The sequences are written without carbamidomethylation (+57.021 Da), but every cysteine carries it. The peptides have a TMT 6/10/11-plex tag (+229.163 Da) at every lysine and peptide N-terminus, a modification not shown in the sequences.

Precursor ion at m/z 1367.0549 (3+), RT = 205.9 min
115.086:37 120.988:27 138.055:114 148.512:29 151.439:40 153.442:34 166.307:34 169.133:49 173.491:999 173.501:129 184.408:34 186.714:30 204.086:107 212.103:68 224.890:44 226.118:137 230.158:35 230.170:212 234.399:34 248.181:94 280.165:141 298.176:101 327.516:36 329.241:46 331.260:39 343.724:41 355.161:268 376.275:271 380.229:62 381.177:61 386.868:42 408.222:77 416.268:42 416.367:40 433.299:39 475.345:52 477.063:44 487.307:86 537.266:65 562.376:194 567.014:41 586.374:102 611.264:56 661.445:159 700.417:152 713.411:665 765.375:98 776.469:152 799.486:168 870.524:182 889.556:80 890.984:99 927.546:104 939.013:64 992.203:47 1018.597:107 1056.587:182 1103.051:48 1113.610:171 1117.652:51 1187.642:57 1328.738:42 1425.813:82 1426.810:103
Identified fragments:
212.103,int PN
226.118,int PQ
230.170,tag ion
280.165,int PVT-H2O
298.176,int PVT
329.241,b1
355.161,int EPQ
376.275,y1
380.229,y5-NH3++
381.177,int EGPP
408.222,int PPNV
416.268,b2
475.345,y2
487.307,b3
537.266,int PPNVE
562.376,y3
586.374,b4
611.264,int PPGETE
661.445,y4
700.417,b5
713.411,y11++
776.469,y5
799.486,b6
870.524,b7
889.556,y6
927.546,b8
1018.597,y7
1056.587,b9
1113.610,b10
1425.813,y11
1426.810,y11 M+1
Peptide call: VSAVNVAGEGPPGETEPVTVAEPQEPPNVELDVSVK
Probability: 99%
Competing matches: none
Elemental formula: C174[13C]8H294N42[15N]2O62; Bonds covered: 18 of 35; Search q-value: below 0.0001

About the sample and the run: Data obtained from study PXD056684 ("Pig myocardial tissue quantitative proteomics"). The sample was taken from Sus scrofa domesticus. Recorded for this sample: strain: Large White; material: myocardial tissue. The protease here was trypsin. Instrument = Orbitrap Fusion; fragmentation = HCD.